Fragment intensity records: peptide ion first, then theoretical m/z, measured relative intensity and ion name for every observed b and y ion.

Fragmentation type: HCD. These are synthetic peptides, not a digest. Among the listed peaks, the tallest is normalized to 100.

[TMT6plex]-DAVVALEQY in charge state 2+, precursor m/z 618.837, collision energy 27
182.081 11 y1
310.140 15 y2
416.234 3 b2
439.182 2 y3
515.303 16 b3
614.371 47 b4
623.304 2 y5
685.408 100 b5
798.492 67 b6
927.535 63 b7
1055.593 6 b8

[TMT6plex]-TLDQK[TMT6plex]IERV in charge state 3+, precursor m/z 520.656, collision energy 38
118.086 2 y1
274.187 21 y2
331.218 12 b1
403.230 4 y3
437.290 2 y5^2
444.302 8 b2
501.319 100 y6^2
516.314 4 y4
522.826 75 b5^2
558.832 6 y7^2
559.329 83 b3
579.368 27 b6^2
615.374 8 y8^2
643.890 44 b7^2
687.387 2 b4

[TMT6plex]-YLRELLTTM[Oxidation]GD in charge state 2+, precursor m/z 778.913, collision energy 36
134.045 19 y1
191.066 22 y2
338.102 32 y3
393.234 23 b1
439.149 8 y4
452.776 38 b5^2
506.318 19 b2
509.318 47 b6^2
559.842 52 b7^2
610.366 100 b8^2
662.419 7 b3
683.884 27 b9^2
712.394 19 b10^2
791.461 8 b4
904.545 18 b5
1017.629 25 b6
1118.677 14 b7
1219.725 22 b8

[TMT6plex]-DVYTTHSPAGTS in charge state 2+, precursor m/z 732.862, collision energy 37
264.119 3 y3
345.197 25 b1
432.209 42 y5
444.266 23 b2
473.745 22 b6^2
517.261 42 b7^2
519.241 7 y6
565.788 18 b8^2
601.306 9 b9^2
607.329 35 b3
708.377 50 b4
809.424 100 b5
946.483 31 b6
1033.515 23 b7

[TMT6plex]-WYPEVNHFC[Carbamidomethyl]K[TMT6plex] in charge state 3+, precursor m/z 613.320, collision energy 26
342.191 8 y3^2
376.276 23 y1
410.720 65 y4^2
416.250 10 b1
467.742 29 y5^2
517.276 23 y6^2
536.306 95 y2
578.293 69 b7^2
579.313 28 b2
630.324 19 y8^2
651.827 33 b8^2
683.375 100 y3
711.856 9 y9^2
731.842 6 b9^2
805.408 44 b4
820.434 13 y4
904.477 28 b5
934.477 11 y5
1018.520 77 b6

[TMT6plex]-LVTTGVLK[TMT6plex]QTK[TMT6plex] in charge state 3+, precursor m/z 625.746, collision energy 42
343.254 100 b1
376.276 33 y1
442.323 47 b2
477.323 32 y2
481.824 11 y4^2
538.366 13 y5^2
543.370 19 b3
587.900 5 y6^2
605.382 31 y3
616.411 15 y7^2
635.929 10 b8^2
644.418 11 b4
666.934 10 y8^2
699.958 5 b9^2
701.440 24 b5
717.458 21 y9^2
750.482 2 b10^2
766.992 20 y10^2
800.508 19 b6
913.592 12 b7
962.640 7 y4
1075.724 9 y5
1231.814 5 y7
1332.861 3 y8
1433.909 2 y9

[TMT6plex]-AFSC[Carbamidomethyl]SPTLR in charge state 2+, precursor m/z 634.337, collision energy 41
175.119 100 y1
288.203 13 y2
301.207 53 b1
389.251 2 y3
448.276 36 b2
486.303 23 y4
535.308 30 b3
573.336 12 y5
695.338 44 b4
733.366 8 y6
782.370 55 b5
820.398 18 y7
879.423 1 b6
967.467 19 y8
980.471 10 b7

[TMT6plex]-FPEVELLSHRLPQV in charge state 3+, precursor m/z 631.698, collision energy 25
343.198 62 y3
375.224 12 y6^2
418.741 25 y7^2
475.283 12 y8^2
531.825 25 y9^2
603.334 25 b3
612.383 25 y5
702.402 25 b4
719.406 38 b10^2
749.442 38 y6
775.948 100 b11^2
831.445 88 b5
836.474 88 y7
944.529 50 b6
949.558 25 y8

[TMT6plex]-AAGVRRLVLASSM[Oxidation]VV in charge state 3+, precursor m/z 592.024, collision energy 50
118.086 75 y1
217.155 50 y2
301.207 100 b1
342.721 29 b5^2
372.244 57 b2
420.772 61 b6^2
429.266 86 b3
477.314 32 b7^2
526.848 61 b8^2
528.334 86 b4
583.390 93 b9^2
618.909 61 b10^2
662.425 57 b11^2
684.435 89 b5
705.941 29 b12^2

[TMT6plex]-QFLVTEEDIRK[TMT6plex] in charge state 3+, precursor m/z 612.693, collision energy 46
120.081 23 imm F
266.692 7 y2^2
323.234 89 y3^2
358.229 100 b1
376.276 64 y1
380.748 4 y4^2
445.269 3 y5^2
505.297 97 b2
532.377 4 y2
560.314 1 y7^2
609.848 4 y8^2
618.381 72 b3
645.461 30 y3
666.390 3 y9^2
717.450 24 b4
739.924 4 y10^2
760.488 2 y4
818.497 7 b5
889.530 3 y5
947.540 4 b6
1018.573 3 y6
1076.583 3 b7
1119.621 12 y7
1191.609 5 b8
1218.689 8 y8
1304.694 2 b9
1331.773 3 y9
1478.842 2 y10

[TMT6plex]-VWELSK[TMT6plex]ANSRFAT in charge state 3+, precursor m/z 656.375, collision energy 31
120.066 11 y1
329.239 89 b1
515.318 22 b2
601.371 44 b6^2
605.841 22 y9^2
636.889 33 b7^2
644.361 56 b3
662.383 78 y10^2
693.911 33 b8^2
726.904 22 y11^2
737.427 11 b9^2
757.445 11 b4
766.384 11 y7
819.944 100 y12^2

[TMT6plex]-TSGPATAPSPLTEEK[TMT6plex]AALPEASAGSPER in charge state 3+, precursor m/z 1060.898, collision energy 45
175.119 66 y1
304.162 3 y2
331.218 64 b1
401.214 31 y3
418.250 57 b2
475.271 90 b3
488.246 12 y4
545.268 17 y5
572.324 11 b4
616.305 13 y6
643.361 84 b5
703.337 17 y7
744.409 100 b6
774.374 64 y8
806.946 5 y14^2
815.446 69 b7
903.417 7 y9
912.499 5 b8
963.533 11 b15^2
986.513 4 y17^2
999.051 6 b16^2
999.531 26 b9
1000.469 92 y10
1034.570 6 b17^2
1091.581 6 y19^2
1113.553 24 y11
1184.591 30 y12
1209.668 6 b11
1255.628 32 y13
1439.758 2 b13
1568.801 3 b14
1612.886 4 y14
1741.928 3 y15
1870.971 1 y16

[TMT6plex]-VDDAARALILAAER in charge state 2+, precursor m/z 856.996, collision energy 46
175.119 100 y1
304.162 4 y2
329.239 15 b1
375.199 6 y3
444.266 23 b2
446.236 9 y4
464.756 4 b7^2
521.298 9 b8^2
559.292 43 b3
577.840 17 b9^2
630.330 19 b4
634.382 6 b10^2
635.367 8 y12^2
669.901 2 b11^2
672.404 7 y6
701.367 9 b5
705.419 3 b12^2
785.488 6 y7
856.525 9 y8